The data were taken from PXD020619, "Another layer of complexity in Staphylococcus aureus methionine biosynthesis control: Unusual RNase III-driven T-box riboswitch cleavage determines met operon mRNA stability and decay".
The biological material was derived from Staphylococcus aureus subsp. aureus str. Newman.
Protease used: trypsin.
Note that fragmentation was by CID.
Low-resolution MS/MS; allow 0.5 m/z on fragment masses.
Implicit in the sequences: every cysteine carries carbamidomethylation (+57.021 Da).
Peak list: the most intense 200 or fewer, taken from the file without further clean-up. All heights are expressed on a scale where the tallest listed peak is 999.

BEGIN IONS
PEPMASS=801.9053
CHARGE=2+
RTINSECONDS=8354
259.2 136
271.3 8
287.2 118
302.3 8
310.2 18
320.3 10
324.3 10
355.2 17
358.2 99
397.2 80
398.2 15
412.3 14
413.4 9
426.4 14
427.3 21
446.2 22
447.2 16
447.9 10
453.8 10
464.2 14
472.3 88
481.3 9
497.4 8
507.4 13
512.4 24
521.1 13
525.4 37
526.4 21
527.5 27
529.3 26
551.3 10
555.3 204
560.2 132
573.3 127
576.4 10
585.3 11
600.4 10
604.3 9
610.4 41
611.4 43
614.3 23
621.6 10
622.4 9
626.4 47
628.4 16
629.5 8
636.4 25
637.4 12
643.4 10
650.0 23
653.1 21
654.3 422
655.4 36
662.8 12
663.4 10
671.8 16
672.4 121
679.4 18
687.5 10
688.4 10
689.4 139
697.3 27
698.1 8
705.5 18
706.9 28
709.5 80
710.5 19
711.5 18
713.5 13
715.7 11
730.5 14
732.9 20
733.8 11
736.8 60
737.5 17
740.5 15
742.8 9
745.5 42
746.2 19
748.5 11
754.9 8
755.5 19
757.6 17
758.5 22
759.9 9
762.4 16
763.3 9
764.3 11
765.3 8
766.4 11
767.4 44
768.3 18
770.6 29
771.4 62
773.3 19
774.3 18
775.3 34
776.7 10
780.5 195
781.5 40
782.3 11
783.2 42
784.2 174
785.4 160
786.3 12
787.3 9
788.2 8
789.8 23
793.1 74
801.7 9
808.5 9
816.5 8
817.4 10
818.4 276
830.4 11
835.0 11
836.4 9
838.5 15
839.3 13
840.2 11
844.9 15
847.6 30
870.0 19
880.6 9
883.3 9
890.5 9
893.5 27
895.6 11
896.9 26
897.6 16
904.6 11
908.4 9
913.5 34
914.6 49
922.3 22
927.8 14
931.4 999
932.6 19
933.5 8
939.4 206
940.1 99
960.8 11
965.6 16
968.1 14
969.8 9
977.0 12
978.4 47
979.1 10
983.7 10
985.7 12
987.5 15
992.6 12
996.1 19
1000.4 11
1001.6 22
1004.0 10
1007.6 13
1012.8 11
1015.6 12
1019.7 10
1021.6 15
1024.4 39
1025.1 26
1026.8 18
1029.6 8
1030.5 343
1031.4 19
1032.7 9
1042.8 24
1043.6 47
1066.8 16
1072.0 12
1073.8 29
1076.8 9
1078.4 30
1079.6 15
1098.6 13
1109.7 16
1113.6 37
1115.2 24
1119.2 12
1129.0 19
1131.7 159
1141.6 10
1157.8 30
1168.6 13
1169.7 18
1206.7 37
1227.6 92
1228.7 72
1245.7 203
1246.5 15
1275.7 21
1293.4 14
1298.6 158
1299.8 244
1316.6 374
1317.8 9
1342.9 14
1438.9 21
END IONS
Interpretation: (+26)-LFANTVIEEYSYK (likely)
Fragment ions: 397.2: y3+ | 560.2: y4+ | 689.4: y5+ | 818.4: y6+ | 931.4: y7+ | 1030.5: y8+ | 1131.7: y9+ | 1245.7: y10+ | 1316.6: y11+ | 287.2: b2+ | 358.2: b3+ | 472.3: b4+ | 573.3: b5+ | 672.4: b6+ | 914.6: b8+ | 1043.6: b9+ | 1206.7: b10+ | 913.5: y7-H2O+ | 1113.6: y9-H2O+ | 1227.6: y10-H2O+ | 1298.6: y11-H2O+ | 555.3: b5-H2O+ | 654.3: b6-H2O+ | 767.4: b7-H2O+ | 1275.7: b11-H2O+ | 259.2: a2+ | 793.1: prec-H2O++ | 398.2: y3+ isotope | 768.3: b7-H2O+ isotope | 932.6: y7+ isotope | 1031.4: y8+ isotope | 1228.7: y10-H2O+ isotope | 1246.5: y10+ isotope | 1317.8: y11+ isotope